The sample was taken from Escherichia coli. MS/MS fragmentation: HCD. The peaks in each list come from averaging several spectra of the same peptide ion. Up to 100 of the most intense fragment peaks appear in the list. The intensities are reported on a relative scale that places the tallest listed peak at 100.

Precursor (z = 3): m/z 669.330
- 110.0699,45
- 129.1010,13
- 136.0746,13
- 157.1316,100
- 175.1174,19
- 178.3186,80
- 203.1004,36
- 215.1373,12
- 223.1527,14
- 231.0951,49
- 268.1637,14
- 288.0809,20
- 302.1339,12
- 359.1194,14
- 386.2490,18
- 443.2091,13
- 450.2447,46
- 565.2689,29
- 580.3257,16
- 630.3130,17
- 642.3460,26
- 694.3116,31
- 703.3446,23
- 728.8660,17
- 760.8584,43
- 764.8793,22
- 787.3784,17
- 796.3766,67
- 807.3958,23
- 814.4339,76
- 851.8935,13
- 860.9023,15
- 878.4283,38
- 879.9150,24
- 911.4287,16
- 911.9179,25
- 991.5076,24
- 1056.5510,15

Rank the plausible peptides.
ALTEAN[+0.9840]GDIELAIEN[+0.9840]M[+15.9949]RK
Probability: 99%

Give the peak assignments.
129.1010 y1-H2O, 157.1316 a2, 203.1004 int. TE-CO, 215.1373 int. LT, 231.0951 int. TE, 268.1637 b3-H2O, 288.0809 int. N[+0.9840]GD, 302.1339 int. TEA, 359.1194 int. AN[+0.9840]GD, 386.2490 y3-CH4SO, 450.2447 y3, 565.2689 y4, 630.3130 y5-CH4SO, 694.3116 y5, 703.3446 y12++, 728.8660 y13-CH4SO++, 760.8584 y13++, 787.3784 y14-H2O++, 796.3766 y14++, 807.3958 y6, 814.4339 y7-CH4SO, 851.8935 y15-H2O++, 860.9023 y15++, 878.4283 y7, 911.4287 y16++, 911.9179 y16++ iso1, 991.5076 y8, 1056.5510 y9-CH4SO

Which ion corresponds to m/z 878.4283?
m/z: 878.4283 | Ion: y7 | Description: the last 7 residues (AIENMRK), charge 1+